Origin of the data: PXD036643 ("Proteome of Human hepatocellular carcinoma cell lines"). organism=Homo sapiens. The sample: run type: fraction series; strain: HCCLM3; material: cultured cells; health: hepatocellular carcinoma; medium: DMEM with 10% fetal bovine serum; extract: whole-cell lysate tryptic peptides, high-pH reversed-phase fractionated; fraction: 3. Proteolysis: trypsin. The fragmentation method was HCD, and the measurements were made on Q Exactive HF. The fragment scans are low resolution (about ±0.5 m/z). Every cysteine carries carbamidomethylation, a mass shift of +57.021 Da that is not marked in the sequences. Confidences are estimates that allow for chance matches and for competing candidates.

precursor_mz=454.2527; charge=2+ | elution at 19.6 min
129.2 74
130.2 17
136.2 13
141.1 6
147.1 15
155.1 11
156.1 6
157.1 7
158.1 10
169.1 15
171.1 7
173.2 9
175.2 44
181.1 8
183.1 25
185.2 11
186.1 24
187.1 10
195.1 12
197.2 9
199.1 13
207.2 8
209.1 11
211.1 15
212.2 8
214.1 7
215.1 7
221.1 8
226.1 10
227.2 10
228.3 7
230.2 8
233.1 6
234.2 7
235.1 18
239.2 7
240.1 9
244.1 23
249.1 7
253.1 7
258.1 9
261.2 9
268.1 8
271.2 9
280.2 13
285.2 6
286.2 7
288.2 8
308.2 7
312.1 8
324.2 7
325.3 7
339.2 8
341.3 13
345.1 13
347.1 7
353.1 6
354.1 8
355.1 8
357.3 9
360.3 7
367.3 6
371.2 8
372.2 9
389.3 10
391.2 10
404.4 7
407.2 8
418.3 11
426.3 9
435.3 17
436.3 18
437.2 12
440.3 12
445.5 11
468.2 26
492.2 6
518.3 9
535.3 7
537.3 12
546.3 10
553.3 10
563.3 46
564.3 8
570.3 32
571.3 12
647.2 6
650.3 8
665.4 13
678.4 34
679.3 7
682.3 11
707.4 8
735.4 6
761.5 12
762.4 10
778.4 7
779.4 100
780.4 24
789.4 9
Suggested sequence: KTDQFLR
Confidence: 90%
Alternative assignments: -
PTMs: none
Formula: C40H66N12O12
Precursor mass error: -1.6 ppm
Stretches of unproven order: none
Marked peaks: 157.1: y1-H2O, 158.1: y1-NH3, 175.2: y1, 230.2: b2, 271.2: y2-NH3, 288.2: y2, 345.1: b3, 418.3: y3-NH3, 435.3: y3, 445.5: precursor-H2O++, 546.3: y4-NH3, 563.3: y4, 564.3: y4 13C, 678.4: y5, 679.3: y5 13C, 779.4: y6, 780.4: y6 13C